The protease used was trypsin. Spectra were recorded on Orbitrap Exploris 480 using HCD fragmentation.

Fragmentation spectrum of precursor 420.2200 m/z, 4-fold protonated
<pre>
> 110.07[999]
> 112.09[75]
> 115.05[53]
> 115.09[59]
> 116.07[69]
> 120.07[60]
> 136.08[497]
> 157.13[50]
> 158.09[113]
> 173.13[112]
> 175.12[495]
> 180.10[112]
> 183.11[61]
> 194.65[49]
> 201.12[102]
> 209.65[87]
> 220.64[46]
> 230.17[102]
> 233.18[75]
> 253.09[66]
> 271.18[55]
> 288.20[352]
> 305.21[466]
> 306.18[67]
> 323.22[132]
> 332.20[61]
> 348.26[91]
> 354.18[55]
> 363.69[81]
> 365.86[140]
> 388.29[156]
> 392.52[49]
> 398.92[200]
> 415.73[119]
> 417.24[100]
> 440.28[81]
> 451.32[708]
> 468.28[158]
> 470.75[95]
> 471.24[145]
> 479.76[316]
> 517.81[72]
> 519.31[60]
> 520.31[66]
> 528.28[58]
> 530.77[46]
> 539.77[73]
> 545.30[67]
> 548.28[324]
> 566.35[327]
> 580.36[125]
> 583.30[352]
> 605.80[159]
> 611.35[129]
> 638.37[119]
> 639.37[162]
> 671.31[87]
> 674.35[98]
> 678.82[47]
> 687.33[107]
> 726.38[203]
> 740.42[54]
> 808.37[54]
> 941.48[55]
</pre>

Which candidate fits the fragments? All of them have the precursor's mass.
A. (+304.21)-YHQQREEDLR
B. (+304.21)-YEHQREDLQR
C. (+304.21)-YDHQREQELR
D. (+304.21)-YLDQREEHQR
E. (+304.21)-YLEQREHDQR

(C)
b and y ions matched: 4 for A, 3 for B, 12 for C, 3 for D and 3 for E.

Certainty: 99%
Fragment assignments: {"imm. H": 110.07, "imm. R-NH3": 112.09, "imm. Y": 136.08, "y1-NH3": 158.09, "y1": 175.12, "int DH": 253.09, "y2-NH3": 271.18, "y2": 288.20, "cleaved tag": 305.21, "y8(3+)": 365.86, "y6(2+)": 415.73, "y3": 417.24, "a1": 440.28, "b1": 468.28, "y7-H2O(2+)": 470.75, "y7-NH3(2+)": 471.24, "y7(2+)": 479.76, "y4-NH3": 528.28, "y8-NH3(2+)": 539.77, "y4": 545.30, "y8(2+)": 548.28, "b2": 583.30, "y9(2+)": 605.80, "y5": 674.35, "y7-NH3": 941.48}